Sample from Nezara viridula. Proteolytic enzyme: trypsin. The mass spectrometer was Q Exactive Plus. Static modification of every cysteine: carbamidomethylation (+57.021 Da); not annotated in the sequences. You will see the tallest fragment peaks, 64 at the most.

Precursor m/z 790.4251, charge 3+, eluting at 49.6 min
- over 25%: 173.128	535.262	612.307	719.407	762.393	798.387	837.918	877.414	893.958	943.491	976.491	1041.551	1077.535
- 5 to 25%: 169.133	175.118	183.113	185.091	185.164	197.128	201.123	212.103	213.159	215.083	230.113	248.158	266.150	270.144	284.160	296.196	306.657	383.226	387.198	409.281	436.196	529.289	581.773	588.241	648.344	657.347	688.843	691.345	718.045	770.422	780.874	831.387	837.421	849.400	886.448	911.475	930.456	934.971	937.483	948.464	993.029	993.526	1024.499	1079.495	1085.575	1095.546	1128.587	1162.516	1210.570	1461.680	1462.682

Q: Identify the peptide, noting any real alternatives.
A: LSSPVVLIVNHDASSMPNFITK, probability 0.99

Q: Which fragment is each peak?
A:
ion	m/z
a2+	173.128
b2-H2O+	183.113
b2+	201.123
y2+	248.158
int. SPV-H2O	266.150
b3-H2O+	270.144
int. SPV	284.160
int. PVV	296.196
int. SPVV	383.226
int. PVVL	409.281
y6+	719.407
y14++	780.874
y15++	837.421
y16++	893.958
y17-NH3++	934.971
y8+	937.483
y17++	943.491
y18++	993.029
y9+	1024.499
y19++	1041.551
y10-H2O+	1077.535
y10+	1095.546
y21++	1128.587
y11+	1210.570
y13+	1461.680
y13+ M+1	1462.682
Further peaks fit a co-eluting peptide: EFSKEEVVMTLTVDNIVCTR (3+, m/z 790.73): y1+ 175.118, y3+ 436.196, y4+ 535.262, y5+ 648.344, y6+ 762.393, b7+ 849.400, y7+ 877.414, b8+ 948.464, y8+ 976.491